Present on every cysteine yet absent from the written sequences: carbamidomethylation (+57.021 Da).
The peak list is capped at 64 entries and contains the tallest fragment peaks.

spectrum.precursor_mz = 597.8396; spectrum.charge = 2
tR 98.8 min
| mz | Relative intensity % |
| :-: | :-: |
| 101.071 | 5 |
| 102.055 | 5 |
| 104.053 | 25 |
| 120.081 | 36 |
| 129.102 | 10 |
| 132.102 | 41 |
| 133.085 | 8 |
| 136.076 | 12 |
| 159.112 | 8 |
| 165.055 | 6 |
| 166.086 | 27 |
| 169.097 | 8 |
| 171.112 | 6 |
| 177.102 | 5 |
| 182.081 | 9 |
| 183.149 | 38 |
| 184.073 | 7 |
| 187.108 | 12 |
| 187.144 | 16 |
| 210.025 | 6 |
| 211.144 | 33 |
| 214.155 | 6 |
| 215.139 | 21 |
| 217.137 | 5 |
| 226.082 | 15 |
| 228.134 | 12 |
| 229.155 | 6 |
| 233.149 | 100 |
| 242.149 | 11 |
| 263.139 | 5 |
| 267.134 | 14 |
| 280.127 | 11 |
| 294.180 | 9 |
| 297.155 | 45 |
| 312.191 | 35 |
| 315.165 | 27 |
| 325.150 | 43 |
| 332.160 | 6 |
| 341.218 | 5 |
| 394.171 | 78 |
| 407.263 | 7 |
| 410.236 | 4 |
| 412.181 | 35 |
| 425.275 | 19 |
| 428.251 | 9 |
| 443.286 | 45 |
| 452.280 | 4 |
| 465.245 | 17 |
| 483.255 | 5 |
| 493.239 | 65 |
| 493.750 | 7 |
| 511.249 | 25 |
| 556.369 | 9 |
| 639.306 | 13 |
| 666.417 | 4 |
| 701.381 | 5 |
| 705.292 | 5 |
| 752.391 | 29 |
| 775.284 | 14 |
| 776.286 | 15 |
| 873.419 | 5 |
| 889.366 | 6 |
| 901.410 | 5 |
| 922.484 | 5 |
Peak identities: [(132.102, "y1 +L"), (233.149, "y2 +T"), (443.286, "y4 +PI"), (556.369, "y5 +L"), (226.082, "b2 +[Gln->pyro-Glu]-QN"), (325.150, "b3 +V"), (412.181, "b4 +S"), (511.249, "b5 +V"), (639.306, "b6 +Q"), (752.391, "b7 +L"), (215.139, "y2-18"), (425.275, "y4-18"), (666.417, "y6-18"), (394.171, "b4-18"), (493.239, "b5-18"), (297.155, "a3"), (483.255, "a5"), (159.112, "internal-VS-28"), (169.097, "internal-VS-18"), (183.149, "internal-LP-28"), (187.108, "internal-VS"), (211.144, "internal-LP"), (214.155, "internal-QL-28"), (228.134, "internal-VQ"), (242.149, "internal-QL"), (294.180, "internal-PIT-18"), (312.191, "internal-PIT"), (315.165, "internal-SVQ"), (341.218, "internal-VQL"), (428.251, "internal-SVQL"), (101.071, "Imm-Q")]
Best candidate: [Gln->pyro-Glu]-QNVSVQLPITL, almost certain
Calculated mass: 1193.6656 Da; Share of listed intensity explained: 71%; Organism: Homo sapiens; Precursor neutral mass: 1193.665 Da; Residues whose order the peaks leave open: Q1-N2, P8-I9

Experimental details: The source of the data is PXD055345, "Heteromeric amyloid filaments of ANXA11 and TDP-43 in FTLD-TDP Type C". Species of origin: Homo sapiens. Sarkosyl-insoluble filaments, HFIP disassembly, urea, reduction/alkylation, chymotrypsin digestion, STAGE-tip fractionation (5-60% MeCN), nanoLC C18, Q Exactive Plus, DDA top15. Recorded for this sample: material: prefrontal cortex, sarkosyl-insoluble filament extract; clinical group: FTLD-TDP type C; extract: sarkosyl-insoluble, chymotrypsin digest; fraction: 1. For digestion, chymotrypsin was used. Measured on Q Exactive Plus (HCD).